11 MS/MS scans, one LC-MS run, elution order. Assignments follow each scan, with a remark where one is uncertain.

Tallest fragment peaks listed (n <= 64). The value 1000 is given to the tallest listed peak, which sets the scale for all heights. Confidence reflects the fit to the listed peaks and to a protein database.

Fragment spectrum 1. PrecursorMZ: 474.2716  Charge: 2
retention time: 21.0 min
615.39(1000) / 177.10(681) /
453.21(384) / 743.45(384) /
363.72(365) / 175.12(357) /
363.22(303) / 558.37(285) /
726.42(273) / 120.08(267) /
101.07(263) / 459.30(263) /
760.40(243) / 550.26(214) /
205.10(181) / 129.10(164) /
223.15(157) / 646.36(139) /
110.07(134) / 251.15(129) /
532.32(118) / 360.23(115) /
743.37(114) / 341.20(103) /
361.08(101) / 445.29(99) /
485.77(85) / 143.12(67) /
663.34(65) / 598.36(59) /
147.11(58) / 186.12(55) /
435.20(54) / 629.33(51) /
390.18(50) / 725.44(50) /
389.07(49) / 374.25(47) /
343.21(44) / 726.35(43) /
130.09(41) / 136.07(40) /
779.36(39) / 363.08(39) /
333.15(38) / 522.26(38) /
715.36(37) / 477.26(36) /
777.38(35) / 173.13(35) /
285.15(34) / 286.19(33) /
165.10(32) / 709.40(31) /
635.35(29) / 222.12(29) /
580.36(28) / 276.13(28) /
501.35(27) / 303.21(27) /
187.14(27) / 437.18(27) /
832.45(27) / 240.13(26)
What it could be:
1. GFQGVVK[+57.0215]R (confidence 75%)
What each peak is:
m/z 615.39: y5
m/z 177.10: a2
m/z 743.45: y6
m/z 363.72: y6-NH3++
m/z 175.12: y1
m/z 558.37: y4
m/z 726.42: y6-NH3
m/z 120.08: imm. F
m/z 101.07: imm. Q
m/z 459.30: y3
m/z 205.10: b2
m/z 360.23: y2
m/z 598.36: y5-NH3
m/z 390.18: b4
m/z 343.21: y2-NH3
m/z 333.15: b3
m/z 285.15: int. QGV
m/z 276.13: int. FQ

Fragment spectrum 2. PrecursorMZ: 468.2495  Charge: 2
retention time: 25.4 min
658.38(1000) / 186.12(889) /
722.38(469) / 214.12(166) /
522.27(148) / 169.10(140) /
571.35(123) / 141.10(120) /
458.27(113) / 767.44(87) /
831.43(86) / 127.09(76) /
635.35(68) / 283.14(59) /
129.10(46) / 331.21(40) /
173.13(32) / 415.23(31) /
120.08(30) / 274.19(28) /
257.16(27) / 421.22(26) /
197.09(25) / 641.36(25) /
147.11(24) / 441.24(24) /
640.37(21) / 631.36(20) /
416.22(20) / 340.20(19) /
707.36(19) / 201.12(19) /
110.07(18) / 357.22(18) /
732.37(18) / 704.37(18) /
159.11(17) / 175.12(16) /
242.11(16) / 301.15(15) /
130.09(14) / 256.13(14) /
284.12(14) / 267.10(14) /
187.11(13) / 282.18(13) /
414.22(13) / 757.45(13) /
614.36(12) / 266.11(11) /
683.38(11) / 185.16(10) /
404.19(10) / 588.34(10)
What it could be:
1. NVSITM[+15.9949]AR[+28.0313] (confidence 60%)
What each peak is:
m/z 658.38: y6-CH4SO
m/z 186.12: a2
m/z 722.38: y6
m/z 214.12: b2
m/z 522.27: y4
m/z 169.10: int. VS-H2O
m/z 571.35: y5-CH4SO
m/z 458.27: y4-CH4SO
m/z 635.35: y5
m/z 283.14: b3-H2O
m/z 173.13: int. SI-CO
m/z 274.19: y2
m/z 257.16: y2-NH3
m/z 421.22: y3
m/z 197.09: b2-NH3
m/z 201.12: int. SI
m/z 357.22: y3-CH4SO
m/z 704.37: y6-H2O
m/z 159.11: int. VS-CO
m/z 301.15: b3
m/z 284.12: b3-NH3
m/z 187.11: int. VS
m/z 757.45: y7-CH4SO
m/z 404.19: y3-NH3

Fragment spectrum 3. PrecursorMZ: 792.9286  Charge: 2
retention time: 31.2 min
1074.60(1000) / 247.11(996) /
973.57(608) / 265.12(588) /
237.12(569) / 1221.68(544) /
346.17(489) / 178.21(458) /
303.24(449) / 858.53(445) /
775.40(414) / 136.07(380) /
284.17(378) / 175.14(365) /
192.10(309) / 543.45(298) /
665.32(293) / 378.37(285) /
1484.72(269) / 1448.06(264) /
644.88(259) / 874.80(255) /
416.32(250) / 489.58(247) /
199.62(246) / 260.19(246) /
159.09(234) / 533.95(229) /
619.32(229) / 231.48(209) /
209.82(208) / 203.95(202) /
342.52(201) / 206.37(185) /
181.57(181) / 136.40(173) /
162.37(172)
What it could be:
1. YTVFTDASGNIIKK[+28.0313] (confidence 75%)
2. YTVFTDASGNIIK[+28.0313]K (confidence 15%)
Localization is not certain.
What each peak is, taking the likeliest candidate:
m/z 1074.60: y10
m/z 247.11: b2-H2O
m/z 973.57: y9
m/z 265.12: b2
m/z 237.12: a2
m/z 1221.68: y11
m/z 346.17: b3-H2O
m/z 303.24: y2
m/z 858.53: y8
m/z 136.07: imm. Y
m/z 175.14: y1
m/z 416.32: y3

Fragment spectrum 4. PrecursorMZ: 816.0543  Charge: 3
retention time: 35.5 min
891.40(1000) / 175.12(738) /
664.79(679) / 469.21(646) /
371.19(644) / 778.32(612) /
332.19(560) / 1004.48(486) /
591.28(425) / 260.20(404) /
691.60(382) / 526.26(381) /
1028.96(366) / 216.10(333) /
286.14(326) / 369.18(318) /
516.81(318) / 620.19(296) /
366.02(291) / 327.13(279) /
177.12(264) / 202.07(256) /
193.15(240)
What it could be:
1. YAHSLHNNLMM[+15.9949]ILLSEEEER as its M+1 isotope (confidence 80%)
2. YAHSLHNNLM[+15.9949]MILLSEEEER as its M+1 isotope (confidence 10%)
Localization is not certain.
What each peak is, taking the likeliest candidate:
m/z 891.40: y7
m/z 175.12: y1
m/z 664.79: b11++
m/z 469.21: b8++
m/z 778.32: y6
m/z 1004.48: y8
m/z 591.28: b10++

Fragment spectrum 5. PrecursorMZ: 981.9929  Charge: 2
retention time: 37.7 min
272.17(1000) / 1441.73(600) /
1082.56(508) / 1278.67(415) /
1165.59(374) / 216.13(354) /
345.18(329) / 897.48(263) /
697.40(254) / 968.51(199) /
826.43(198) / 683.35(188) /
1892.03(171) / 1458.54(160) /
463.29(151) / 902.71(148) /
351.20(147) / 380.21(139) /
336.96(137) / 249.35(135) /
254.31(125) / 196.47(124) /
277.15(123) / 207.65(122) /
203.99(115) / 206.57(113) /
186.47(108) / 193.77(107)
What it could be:
1. SKEIYLM[+15.9949]NAAEAYFLR[+28.0313] (confidence 85%)
Elemental formula: C90H139N21O26S
Precursor error: -10.6 ppm
Backbone bonds with an ion: 8 of 15
Order not fixed by the main ion series: S1-K2, I4-M7, A12-Y13, F14-R16
What each peak is:
m/z 1441.73: y12-CH4SO
m/z 1082.56: y9
m/z 1278.67: y11-CH4SO
m/z 1165.59: y10-CH4SO
m/z 216.13: b2
m/z 345.18: b3
m/z 897.48: y7
m/z 697.40: y5
m/z 968.51: y8
m/z 826.43: y6
m/z 463.29: y3

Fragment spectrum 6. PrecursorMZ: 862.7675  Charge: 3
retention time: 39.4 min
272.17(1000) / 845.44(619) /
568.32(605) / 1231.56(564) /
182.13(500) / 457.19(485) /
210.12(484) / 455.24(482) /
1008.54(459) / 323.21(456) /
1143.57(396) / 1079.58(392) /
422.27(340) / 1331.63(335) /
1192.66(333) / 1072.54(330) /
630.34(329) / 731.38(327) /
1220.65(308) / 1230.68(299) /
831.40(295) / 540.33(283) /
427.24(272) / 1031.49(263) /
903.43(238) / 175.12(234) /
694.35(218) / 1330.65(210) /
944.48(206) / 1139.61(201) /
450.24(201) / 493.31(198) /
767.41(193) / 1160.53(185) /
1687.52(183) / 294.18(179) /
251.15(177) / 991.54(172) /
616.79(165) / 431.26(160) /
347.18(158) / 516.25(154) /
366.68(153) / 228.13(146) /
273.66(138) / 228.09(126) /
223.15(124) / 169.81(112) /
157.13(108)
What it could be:
1. GFLHLYN[+0.9840]GQEAVLAGALHAM[+15.9949]DLTK (confidence 95%)
Elemental formula: C116H180N30O35S
Precursor error: -5.5 ppm
Backbone bonds with an ion: 13 of 23
Order not fixed by the main ion series: G1-H4, N7-G8, G15-A16, A19-K24
What each peak is:
m/z 568.32: b5
m/z 1231.56: b11
m/z 455.24: b4
m/z 1008.54: y10-CH4SO
m/z 1143.57: y11
m/z 1079.58: y11-CH4SO
m/z 1192.66: y12-CH4SO
m/z 1072.54: y10
m/z 630.34: y6-CH4SO
m/z 731.38: b6
m/z 831.40: y7
m/z 540.33: a5
m/z 427.24: a4
m/z 1031.49: b9
m/z 903.43: b8
m/z 694.35: y6
m/z 1330.65: b12
m/z 944.48: y8
m/z 1160.53: b10
m/z 516.25: b9++

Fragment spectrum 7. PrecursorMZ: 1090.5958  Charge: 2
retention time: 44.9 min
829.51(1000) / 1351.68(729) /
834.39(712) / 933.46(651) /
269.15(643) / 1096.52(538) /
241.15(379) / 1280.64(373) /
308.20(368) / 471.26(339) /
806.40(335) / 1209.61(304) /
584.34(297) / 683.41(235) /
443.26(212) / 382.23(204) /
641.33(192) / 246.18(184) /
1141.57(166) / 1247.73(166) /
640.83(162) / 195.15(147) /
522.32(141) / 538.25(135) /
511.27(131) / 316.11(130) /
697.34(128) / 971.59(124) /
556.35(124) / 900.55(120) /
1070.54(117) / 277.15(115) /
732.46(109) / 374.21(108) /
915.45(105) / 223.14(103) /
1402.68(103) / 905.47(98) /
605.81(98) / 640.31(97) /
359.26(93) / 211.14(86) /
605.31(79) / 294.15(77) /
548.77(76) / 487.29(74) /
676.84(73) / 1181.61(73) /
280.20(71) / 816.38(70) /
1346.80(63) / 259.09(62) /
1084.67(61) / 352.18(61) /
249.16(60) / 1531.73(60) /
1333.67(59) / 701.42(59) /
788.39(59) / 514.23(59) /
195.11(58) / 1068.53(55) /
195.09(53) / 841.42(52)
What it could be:
1. [+26.0157]-ELIEEGHVYIAAPPLYLVK (confidence 90%)
Precursor error: -7.3 ppm
Backbone bonds with an ion: 15 of 18
Order not fixed by the main ion series: E1-L2, P14-L15, V18-K19
What each peak is:
m/z 829.51: y7
m/z 1351.68: b12
m/z 834.39: b7
m/z 933.46: b8
m/z 269.15: b2
m/z 1096.52: b9
m/z 241.15: a2
m/z 1280.64: b11
m/z 308.20: int. PPL
m/z 471.26: int. PPLY
m/z 806.40: a7
m/z 1209.61: b10
m/z 584.34: int. PPLYL
m/z 683.41: int. PPLYLV
m/z 382.23: b3
m/z 641.33: b11++ M+1
m/z 246.18: y2
m/z 1247.73: y11
m/z 640.83: b11++
m/z 522.32: y4
m/z 511.27: b4
m/z 316.11: int. EEG
m/z 697.34: b6
m/z 971.59: y9
m/z 900.55: y8
m/z 277.15: int. YI
m/z 732.46: y6
m/z 374.21: int. PLY
m/z 915.45: b8-H2O
m/z 905.47: a8
m/z 605.81: b10++ M+1
m/z 640.31: b5
m/z 359.26: y3
m/z 211.14: int. PL
m/z 605.31: b10++
m/z 294.15: int. GHV
m/z 548.77: b9++
m/z 487.29: int. PLYL
m/z 1181.61: a10
m/z 816.38: b7-H2O
m/z 1346.80: y12
m/z 259.09: int. EE
m/z 1084.67: y10
m/z 249.16: int. YI-CO
m/z 1333.67: b12-H2O
m/z 195.11: int. PP
m/z 1068.53: a9
m/z 195.09: int. GH

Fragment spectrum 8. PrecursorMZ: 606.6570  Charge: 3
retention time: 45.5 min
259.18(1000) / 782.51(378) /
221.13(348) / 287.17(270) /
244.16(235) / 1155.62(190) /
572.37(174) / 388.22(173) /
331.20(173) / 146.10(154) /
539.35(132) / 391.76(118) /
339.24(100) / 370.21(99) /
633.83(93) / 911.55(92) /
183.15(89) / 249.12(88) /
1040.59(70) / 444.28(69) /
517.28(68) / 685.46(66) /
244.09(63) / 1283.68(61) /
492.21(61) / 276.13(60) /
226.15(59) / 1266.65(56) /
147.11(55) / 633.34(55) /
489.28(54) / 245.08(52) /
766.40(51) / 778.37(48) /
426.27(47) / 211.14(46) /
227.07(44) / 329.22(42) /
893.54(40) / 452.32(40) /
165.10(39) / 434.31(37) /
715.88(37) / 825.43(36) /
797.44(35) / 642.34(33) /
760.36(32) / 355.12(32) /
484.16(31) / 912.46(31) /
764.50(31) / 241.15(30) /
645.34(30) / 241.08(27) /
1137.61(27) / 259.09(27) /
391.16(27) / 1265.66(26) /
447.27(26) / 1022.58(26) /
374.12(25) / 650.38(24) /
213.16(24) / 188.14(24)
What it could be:
1. [+26.0157]-FLTFQDEEPIKLSPK (confidence 85%)
Precursor error: -6.6 ppm
Backbone bonds with an ion: 13 of 14
Order not fixed by the main ion series: F1-L2
What each peak is:
m/z 259.18: a2
m/z 782.51: y7
m/z 221.13: int. TF-CO
m/z 287.17: b2
m/z 244.16: y2
m/z 1155.62: y10
m/z 572.37: y5
m/z 388.22: b3
m/z 331.20: y3
m/z 146.10: a1
m/z 539.35: int. PIKLS
m/z 391.76: y7++
m/z 339.24: int. PIK
m/z 370.21: b3-H2O
m/z 633.83: y11-NH3++
m/z 911.55: y8
m/z 183.15: int. PI-CO
m/z 249.12: int. TF
m/z 1040.59: y9
m/z 444.28: y4
m/z 517.28: b4-H2O
m/z 685.46: y6
m/z 244.09: int. QD
m/z 1283.68: y11
m/z 492.21: int. TFQD
m/z 276.13: int. FQ
m/z 226.15: y2-H2O
m/z 1266.65: y11-NH3
m/z 147.11: y1
m/z 633.34: y11-H2O++
m/z 245.08: int. DE
m/z 766.40: y13++
m/z 778.37: b6
m/z 426.27: y4-H2O
m/z 211.14: int. PI
m/z 227.07: int. DE-H2O
m/z 329.22: int. KLS
m/z 893.54: y8-H2O
m/z 452.32: int. PIKL
m/z 715.88: y12++
m/z 642.34: y11++
m/z 760.36: b6-H2O
m/z 764.50: y7-H2O
m/z 645.34: b5-H2O
m/z 241.08: int. EE-H2O
m/z 1137.61: y10-H2O
m/z 259.09: int. EE
m/z 391.16: int. FQD
m/z 1265.66: y11-H2O
m/z 447.27: y8-H2O++
m/z 1022.58: y9-H2O
m/z 374.12: int. DEE

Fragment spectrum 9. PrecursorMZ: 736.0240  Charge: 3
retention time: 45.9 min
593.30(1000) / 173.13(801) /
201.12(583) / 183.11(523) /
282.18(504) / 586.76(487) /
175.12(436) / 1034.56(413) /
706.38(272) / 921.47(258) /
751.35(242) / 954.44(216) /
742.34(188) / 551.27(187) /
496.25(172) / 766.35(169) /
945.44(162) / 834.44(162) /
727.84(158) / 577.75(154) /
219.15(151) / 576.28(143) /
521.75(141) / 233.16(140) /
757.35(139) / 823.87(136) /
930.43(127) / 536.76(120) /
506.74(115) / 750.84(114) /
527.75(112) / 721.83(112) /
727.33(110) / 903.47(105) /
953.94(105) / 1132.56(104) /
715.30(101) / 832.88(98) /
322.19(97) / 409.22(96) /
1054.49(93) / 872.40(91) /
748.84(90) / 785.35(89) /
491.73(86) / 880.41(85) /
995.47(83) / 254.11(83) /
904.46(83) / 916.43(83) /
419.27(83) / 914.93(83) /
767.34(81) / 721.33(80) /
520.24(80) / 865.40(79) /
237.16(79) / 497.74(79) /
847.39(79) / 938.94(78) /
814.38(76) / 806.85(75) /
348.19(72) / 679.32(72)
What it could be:
1. VTVFIDGSLSDLSQLPSSFR and a calcium ion in place of two protons (+37.947 Da), position not fixed by the fragments (confidence 90%)
What each peak is:
m/z 593.30: y5
m/z 173.13: a2
m/z 201.12: b2
m/z 183.11: b2-H2O
m/z 282.18: b3-H2O
m/z 175.12: y1
m/z 1034.56: y9
m/z 706.38: y6
m/z 921.47: y8
m/z 954.44: y17++ M+1
m/z 496.25: y4
m/z 945.44: y17-NH3++
m/z 834.44: y7
m/z 576.28: y5-NH3
m/z 823.87: y15++
m/z 903.47: y8-H2O
m/z 953.94: y17++
m/z 1132.56: y10-NH3
m/z 322.19: y2
m/z 409.22: y3
m/z 880.41: y16++
m/z 348.19: int. TVF

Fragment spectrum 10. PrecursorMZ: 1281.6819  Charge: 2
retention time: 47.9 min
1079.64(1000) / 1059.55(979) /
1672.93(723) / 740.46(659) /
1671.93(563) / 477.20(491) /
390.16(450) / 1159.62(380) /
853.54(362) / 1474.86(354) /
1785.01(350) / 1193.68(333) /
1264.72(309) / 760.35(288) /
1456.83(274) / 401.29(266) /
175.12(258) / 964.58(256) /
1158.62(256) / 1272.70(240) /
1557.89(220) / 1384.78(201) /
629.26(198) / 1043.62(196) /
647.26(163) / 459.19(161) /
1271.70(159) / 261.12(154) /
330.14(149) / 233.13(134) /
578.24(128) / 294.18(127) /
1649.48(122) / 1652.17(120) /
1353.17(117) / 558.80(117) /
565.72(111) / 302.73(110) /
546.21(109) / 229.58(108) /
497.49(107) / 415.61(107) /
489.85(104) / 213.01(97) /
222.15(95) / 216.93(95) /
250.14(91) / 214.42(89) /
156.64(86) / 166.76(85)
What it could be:
1. SPYESTLLNT[-18.0106]PIANPELPLEIIR (confidence 90%)
Elemental formula: C117H188N28O36
Precursor error: -9.7 ppm
Backbone bonds with an ion: 12 of 22
Order not fixed by the main ion series: S1-E4, S5-L7, P11-I12, P15-E16, P18-E20
What each peak is:
m/z 1079.64: y9
m/z 1672.93: y15 M+1
m/z 740.46: y6
m/z 1671.93: y15
m/z 477.20: b4
m/z 390.16: int. PYE
m/z 853.54: y7
m/z 1474.86: y13
m/z 1785.01: y16
m/z 1193.68: y10
m/z 1264.72: y11
m/z 760.35: b7-H2O
m/z 1456.83: y13-H2O
m/z 401.29: y3
m/z 175.12: y1
m/z 964.58: y8-H2O
m/z 1557.89: y14
m/z 647.26: b6-H2O
m/z 459.19: b4-H2O
m/z 261.12: int. PY
m/z 330.14: b3-H2O
m/z 233.13: int. PY-CO
m/z 578.24: int. PYEST
m/z 294.18: int. T[-18.0106]PI
m/z 546.21: b5-H2O

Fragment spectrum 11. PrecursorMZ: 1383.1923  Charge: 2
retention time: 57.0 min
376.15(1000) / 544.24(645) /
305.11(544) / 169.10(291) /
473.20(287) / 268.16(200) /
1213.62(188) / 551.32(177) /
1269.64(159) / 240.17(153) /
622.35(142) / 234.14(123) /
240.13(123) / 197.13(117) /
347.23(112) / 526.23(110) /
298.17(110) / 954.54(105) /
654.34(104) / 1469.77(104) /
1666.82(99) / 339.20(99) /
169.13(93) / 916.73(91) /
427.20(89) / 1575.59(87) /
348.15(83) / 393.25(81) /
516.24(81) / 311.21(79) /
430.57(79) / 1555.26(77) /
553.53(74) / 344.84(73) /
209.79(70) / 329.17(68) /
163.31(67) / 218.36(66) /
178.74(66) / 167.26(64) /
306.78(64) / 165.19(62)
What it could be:
1. [+26.0157]-YDAPAVPVTIQDTVGSGDAFLAGFLSK (confidence 40%)
What each peak is:
m/z 376.15: b3
m/z 544.24: b5
m/z 305.11: b2
m/z 169.10: int. AP
m/z 473.20: b4
m/z 268.16: int. PAV
m/z 551.32: y5
m/z 1269.64: y13
m/z 622.35: y6
m/z 234.14: y2
m/z 240.13: int. APA
m/z 197.13: int. VP
m/z 347.23: y3
m/z 526.23: b5-H2O
m/z 298.17: int. PVT
m/z 654.34: int. PVTIQD
m/z 1469.77: y15
m/z 339.20: int. APAV
m/z 169.13: int. VP-CO
m/z 348.15: a3
m/z 516.24: a5

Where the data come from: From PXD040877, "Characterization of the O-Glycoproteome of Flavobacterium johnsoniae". Sample from Flavobacterium johnsoniae UW101. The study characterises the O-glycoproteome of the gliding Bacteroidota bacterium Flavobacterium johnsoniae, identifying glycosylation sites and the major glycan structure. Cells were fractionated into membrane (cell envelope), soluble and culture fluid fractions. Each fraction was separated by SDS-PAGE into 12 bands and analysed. Sample details: strain: UW101; material: soluble fraction; extract: SDS-PAGE gel bands, trypsin digest. Proteolysis: trypsin. Instrument = Orbitrap Fusion Lumos.